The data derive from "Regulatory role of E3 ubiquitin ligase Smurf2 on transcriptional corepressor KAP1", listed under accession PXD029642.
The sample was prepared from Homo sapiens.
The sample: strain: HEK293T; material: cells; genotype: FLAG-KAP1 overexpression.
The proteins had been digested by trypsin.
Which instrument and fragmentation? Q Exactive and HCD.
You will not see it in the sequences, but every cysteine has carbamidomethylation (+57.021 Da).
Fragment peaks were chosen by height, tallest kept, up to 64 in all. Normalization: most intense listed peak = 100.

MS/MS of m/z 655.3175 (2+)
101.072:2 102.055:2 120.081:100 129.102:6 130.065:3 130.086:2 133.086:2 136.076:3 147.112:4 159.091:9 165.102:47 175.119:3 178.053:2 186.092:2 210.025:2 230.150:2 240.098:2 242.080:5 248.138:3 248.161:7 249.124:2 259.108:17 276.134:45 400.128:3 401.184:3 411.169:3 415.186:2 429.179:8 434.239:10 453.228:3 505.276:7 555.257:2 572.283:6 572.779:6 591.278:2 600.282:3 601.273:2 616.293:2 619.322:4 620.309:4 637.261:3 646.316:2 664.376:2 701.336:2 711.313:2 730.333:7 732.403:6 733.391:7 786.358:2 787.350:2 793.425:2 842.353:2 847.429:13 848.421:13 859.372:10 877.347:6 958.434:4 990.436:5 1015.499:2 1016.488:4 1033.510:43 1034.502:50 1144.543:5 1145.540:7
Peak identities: 147.112 -> y1; 248.161 -> y2; 434.239 -> y3; 505.276 -> y4; 619.322 -> y5; 732.403 -> y6; 847.429 -> y7; 1033.510 -> y8; 276.134 -> b2; 129.102 -> y1-H2O; 130.086 -> y1-NH3; 230.150 -> y2-H2O; 1015.499 -> y8-H2O; 1016.488 -> y8-NH3; 572.283 -> y9-H2O(2+); 572.779 -> y9-NH3(2+); 259.108 -> b2-NH3; 786.358 -> b6-H2O; 248.138 -> a2; 101.072 -> Imm-Q; 120.081 -> Imm-F; 159.091 -> Imm-W
Interpretation: FQWDLNAWTK at M+1 - likely, 80%; alternatively FQWDLN[Deamidated]AWTK - unlikely, 10%
Source protein: Transcription intermediary factor 1-beta (TRIM28, Q13263) | Protein positions: 391-400 | Species: Homo sapiens | Precursor neutral mass: 1308.620 Da (M+1 peak)